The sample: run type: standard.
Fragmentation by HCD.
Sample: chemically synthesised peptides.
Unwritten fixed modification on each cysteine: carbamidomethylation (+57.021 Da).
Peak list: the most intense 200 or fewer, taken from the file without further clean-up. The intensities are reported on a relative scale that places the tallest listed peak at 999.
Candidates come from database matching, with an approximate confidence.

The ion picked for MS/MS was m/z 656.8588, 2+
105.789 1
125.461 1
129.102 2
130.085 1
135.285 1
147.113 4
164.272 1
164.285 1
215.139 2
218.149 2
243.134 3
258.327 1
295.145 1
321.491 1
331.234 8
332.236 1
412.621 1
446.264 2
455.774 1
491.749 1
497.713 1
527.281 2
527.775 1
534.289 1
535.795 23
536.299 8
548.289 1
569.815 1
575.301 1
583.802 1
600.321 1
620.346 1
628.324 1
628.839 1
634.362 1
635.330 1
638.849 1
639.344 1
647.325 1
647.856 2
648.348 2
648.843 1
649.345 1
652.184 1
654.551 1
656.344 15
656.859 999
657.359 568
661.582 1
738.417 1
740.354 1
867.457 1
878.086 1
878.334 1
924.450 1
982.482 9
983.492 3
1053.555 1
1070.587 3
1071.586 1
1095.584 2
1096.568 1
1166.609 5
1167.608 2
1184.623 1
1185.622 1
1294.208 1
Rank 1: LEPLREEDLAK
Estimated probability: 99%
Not ruled out: nothing close
PTMs: none | Formula: C57H97N15O20 | Monoisotopic mass: 1311.7034 Da | Mass error: -0.3 ppm | Intensity explained: 98% | Bond coverage: 7 of 10 | Precursor neutral mass: 1311.703 Da | Order not shown by the fragments: P3-E6
Fragment matches: 129.10 (y1-18), 130.09 (y1-17), 147.11 (y1), 215.14 (a2), 218.15 (y2), 243.13 (b2), 331.23 (y3), 332.24 (y3 M+1), 446.26 (y4), 491.75 (b8(2+)), 527.28 (y9-17(2+)), 535.80 (y9(2+)), 536.30 (y9(2+) M+1), 548.29 (b9(2+)), 575.30 (y5), 583.80 (b10(2+)), 600.32 (y10(2+)), 647.86 (p-18(2+)), 648.35 (p-17(2+)), 656.86 (p(2+)), 657.36 (p(2+) M+1), 738.42 (b6), 740.35 (int. PLREED), 867.46 (b7), 982.48 (b8), 983.49 (b8 M+1), 1053.56 (y9-17), 1070.59 (y9), 1071.59 (y9 M+1), 1095.58 (b9), 1166.61 (b10), 1167.61 (b10 M+1)